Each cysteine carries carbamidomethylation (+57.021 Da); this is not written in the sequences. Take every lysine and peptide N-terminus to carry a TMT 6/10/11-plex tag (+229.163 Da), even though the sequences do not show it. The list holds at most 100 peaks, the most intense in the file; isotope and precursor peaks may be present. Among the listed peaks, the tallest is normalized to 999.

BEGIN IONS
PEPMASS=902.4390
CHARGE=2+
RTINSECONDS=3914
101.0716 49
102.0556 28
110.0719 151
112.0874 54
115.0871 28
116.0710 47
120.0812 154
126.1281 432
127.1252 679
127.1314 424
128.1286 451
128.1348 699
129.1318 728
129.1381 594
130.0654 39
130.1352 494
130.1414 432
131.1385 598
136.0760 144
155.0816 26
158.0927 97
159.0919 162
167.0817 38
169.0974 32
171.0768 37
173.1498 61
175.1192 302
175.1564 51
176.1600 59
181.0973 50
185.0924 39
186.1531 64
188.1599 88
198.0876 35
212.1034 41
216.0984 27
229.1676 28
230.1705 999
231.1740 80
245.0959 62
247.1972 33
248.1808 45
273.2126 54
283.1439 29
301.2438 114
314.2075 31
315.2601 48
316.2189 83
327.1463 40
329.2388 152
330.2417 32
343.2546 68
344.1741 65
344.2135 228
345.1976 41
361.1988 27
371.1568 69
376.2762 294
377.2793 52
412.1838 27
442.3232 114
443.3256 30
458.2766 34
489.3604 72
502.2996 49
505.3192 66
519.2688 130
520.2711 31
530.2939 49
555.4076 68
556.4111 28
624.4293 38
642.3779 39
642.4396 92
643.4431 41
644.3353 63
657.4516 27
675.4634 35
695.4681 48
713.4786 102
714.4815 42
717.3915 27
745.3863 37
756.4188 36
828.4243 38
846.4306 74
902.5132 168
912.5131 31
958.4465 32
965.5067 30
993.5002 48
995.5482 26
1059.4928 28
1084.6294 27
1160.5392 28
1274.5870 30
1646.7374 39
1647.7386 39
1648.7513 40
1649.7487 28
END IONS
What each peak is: 102.06: imm(E), 112.09: imm(R-17), 120.08: imm(F), 126.13: tag reporter, 127.13: tag reporter, 127.13: tag reporter, 128.13: tag reporter, 128.13: tag reporter, 129.13: tag reporter, 129.14: tag reporter, 130.14: tag reporter, 130.14: tag reporter, 131.14: tag reporter, 136.08: imm(Y), 158.09: y1-17, 159.09: imm(W), 175.12: y1, 230.17: intact tag, 231.17: intact tag M+1, 316.22: a1, 344.17: y2-17, 344.21: b1, 361.20: y2, 502.30: a2, 519.27: y4, 520.27: y4 M+1, 530.29: b2, 644.34: b3, 717.39: a4, 745.39: b4, 828.42: b5-18, 846.43: b5, 958.45: y7, 965.51: a6, 993.50: b6, 1059.49: y8, 1160.54: y9, 1274.59: y10
ID: NWNTTFYEGTWR, probability 0.99
PTMs: only the fixed ones
Formula: C81[13C]4H115N20[15N]O23
Theoretical neutral mass: 1802.8579 Da
Error: +3.1 ppm
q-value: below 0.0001
Protein match: Calpain-1 catalytic subunit (Capn1, O35350)
Order taken from the database: Y7-E8, G9-T10

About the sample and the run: Species: Mus musculus. Experimental condition: material: skeletal muscle. Proteins were digested with trypsin. The measurements were made on Q Exactive HF.